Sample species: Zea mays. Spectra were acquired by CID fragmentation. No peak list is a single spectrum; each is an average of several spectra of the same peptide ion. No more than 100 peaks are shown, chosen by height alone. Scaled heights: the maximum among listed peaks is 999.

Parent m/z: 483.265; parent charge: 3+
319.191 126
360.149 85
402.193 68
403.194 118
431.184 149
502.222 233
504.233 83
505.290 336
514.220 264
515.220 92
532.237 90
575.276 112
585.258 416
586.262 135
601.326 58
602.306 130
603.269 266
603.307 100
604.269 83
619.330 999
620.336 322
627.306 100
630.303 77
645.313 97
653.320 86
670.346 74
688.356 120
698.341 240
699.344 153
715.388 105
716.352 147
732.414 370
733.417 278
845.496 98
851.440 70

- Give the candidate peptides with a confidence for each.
  APDFATIINSVTAK [0.99]

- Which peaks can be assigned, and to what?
  y3 = 319.191, internal-PDF = 360.149, internal-NSVT = 402.193, a4 = 403.194, b4 = 431.184, b5 = 502.222, y5 = 505.290, internal-PDFAT = 532.237, a6 = 575.276, b6-H2O = 585.258, b6-H2O isotope = 586.262, y6-H2O = 601.326, y6-NH3 = 602.306, b6 = 603.269, y6-NH3 isotope = 603.307, b6 isotope = 604.269, y6 = 619.330, y6 isotope = 620.336, internal-PDFATI = 645.313, a7 = 688.356, b7-H2O = 698.341, b7-H2O isotope = 699.344, y7-NH3 = 715.388, b7 = 716.352, y7 = 732.414, y7 isotope = 733.417, y8 = 845.496

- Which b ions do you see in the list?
  b4, b5, b6 and b7.